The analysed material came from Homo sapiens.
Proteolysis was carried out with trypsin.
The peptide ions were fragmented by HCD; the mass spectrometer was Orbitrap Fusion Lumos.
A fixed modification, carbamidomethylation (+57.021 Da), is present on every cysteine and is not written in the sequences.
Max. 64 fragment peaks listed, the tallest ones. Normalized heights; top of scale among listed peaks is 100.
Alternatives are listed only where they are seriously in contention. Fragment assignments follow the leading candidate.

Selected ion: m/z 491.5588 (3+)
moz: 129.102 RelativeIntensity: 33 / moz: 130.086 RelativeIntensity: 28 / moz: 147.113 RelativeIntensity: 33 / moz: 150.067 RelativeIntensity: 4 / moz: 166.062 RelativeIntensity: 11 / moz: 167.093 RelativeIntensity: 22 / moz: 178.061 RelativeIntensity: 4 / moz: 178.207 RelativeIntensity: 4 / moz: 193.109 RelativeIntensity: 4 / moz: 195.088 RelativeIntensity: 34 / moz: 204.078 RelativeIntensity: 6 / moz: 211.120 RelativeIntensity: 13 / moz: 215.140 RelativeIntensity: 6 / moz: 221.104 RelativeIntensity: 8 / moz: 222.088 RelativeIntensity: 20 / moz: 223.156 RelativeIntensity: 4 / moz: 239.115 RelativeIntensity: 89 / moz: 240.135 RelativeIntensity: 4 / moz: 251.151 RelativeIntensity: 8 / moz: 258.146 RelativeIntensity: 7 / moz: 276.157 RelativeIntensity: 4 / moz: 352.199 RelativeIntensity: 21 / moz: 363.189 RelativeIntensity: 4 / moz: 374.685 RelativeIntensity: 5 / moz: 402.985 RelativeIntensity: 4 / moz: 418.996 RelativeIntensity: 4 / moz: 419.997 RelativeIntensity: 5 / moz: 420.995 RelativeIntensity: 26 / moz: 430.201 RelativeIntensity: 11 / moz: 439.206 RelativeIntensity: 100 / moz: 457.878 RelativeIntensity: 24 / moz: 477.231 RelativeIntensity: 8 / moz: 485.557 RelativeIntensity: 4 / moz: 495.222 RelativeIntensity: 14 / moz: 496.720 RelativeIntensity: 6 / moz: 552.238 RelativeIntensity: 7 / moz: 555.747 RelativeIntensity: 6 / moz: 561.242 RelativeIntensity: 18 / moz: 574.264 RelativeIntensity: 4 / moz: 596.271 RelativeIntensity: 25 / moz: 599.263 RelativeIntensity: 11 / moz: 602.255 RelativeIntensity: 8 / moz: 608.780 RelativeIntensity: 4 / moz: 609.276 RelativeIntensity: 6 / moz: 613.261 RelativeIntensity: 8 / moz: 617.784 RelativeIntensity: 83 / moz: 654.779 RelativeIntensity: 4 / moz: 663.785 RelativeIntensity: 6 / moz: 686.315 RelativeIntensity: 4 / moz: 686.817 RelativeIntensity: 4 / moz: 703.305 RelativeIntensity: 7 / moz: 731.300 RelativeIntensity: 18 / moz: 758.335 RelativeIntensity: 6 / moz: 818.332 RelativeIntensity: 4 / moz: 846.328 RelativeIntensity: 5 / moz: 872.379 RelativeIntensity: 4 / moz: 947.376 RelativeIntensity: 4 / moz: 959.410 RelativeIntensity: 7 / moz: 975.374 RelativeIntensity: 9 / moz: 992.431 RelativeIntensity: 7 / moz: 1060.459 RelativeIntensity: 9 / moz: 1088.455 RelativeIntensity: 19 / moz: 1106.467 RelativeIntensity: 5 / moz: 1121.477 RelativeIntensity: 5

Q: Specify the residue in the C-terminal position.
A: Residue: lysine (K).

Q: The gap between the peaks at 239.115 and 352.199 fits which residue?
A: It works out to 113.084, which fits leucine or isoleucine (L/I) (residue mass 113.084).

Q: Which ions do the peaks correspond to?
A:
- y1, 147.113
- y2, 276.157
- y3, 363.189
- y4, 477.231
- y6++, 374.685
- y7++, 439.206
- y8, 992.431
- y8++, 496.720
- y9, 1121.477
- y9++, 561.242
- y10++, 617.784
- y11++, 686.315
- y11+++, 457.878
- b2, 239.115
- b3, 352.199
- b5, 596.271
- b9++, 555.747
- b10++, 599.263
- b11++, 663.785
- y1-H2O, 129.102
- y1-NH3, 130.086
- y2-H2O, 258.146
- y7-H2O++, 430.201
- y9-H2O++, 552.238
- y10-H2O++, 608.780
- y10-NH3++, 609.276
- b2-H2O, 221.104
- b11-H2O++, 654.779
- a2, 211.120
- p-H2O+++, 485.557
- HL-CO internal, 223.156
- HL internal, 251.151
- HLED internal, 495.222
- y11++ isotope, 686.817

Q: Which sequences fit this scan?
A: THLEDERDNSEK (almost certain)